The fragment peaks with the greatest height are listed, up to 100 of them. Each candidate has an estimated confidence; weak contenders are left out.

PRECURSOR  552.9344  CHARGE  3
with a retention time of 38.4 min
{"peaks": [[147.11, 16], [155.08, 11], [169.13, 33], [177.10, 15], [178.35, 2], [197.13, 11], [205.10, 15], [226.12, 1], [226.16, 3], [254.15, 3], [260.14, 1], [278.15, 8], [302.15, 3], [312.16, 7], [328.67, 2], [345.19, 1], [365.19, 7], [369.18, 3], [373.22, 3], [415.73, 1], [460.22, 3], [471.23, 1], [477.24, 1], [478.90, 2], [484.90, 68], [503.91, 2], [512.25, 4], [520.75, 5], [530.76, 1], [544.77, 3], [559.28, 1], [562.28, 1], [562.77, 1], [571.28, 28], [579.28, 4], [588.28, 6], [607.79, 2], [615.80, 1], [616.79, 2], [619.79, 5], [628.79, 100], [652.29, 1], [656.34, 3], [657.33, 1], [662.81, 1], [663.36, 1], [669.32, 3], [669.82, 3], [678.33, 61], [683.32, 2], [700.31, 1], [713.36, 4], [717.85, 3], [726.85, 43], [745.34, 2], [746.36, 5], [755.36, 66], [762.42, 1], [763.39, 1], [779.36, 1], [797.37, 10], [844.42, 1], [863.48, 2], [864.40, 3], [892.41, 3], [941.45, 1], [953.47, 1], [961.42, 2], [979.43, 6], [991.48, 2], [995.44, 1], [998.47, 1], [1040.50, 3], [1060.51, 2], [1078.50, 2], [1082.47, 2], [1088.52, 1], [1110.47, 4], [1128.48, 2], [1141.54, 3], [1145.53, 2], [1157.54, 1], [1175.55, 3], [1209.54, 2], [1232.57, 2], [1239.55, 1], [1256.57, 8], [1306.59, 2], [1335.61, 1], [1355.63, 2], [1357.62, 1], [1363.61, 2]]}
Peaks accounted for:
y1 147.11
int GP 155.08
int PV-CO 169.13
a2 177.10
int PV 197.13
b2 205.10
int GPV 254.15
y2-H2O 260.14
y2 278.15
b3 302.15
int PVD 312.16
int TSR 345.19
y3 365.19
int GPVD 369.18
int DTSR 460.22
y8++ 477.24
y13+++ 484.90
y14+++ 503.91
y4 512.25
y9++ 520.75
y10-H2O++ 562.28
y10++ 571.28
y11-H2O++ 619.79
y11++ 628.79
int PVDTSR 656.34
y12-H2O++ 669.32
y12-H2O++ iso1 669.82
y12++ 678.33
y6 700.31
y13-H2O++ 717.85
y13++ 726.85
y14-H2O++ 746.36
y14++ 755.36
y7-H2O 779.36
y7 797.37
y8 953.47
y9 1040.50
y10 1141.54
b11 1145.53
y11-NH3 1239.55
y11 1256.57
y12 1355.63
Peptide: FGPVDTSRPGMFSMK - almost certain
Error: +0.8 ppm
Intensity explained: 84%
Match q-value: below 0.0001
Taxon: Arabidopsis thaliana
Observed mass: 1655.781 Da
Order not fixed by the main ion series: G10-M11

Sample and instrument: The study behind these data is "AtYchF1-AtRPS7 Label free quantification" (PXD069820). The sample was sourced from Arabidopsis thaliana. Conditions of this sample: material: whole seedlings; time: 11 days old. The sample was digested using trypsin. Instrument used: Orbitrap Fusion Lumos. Fragmentation used: HCD.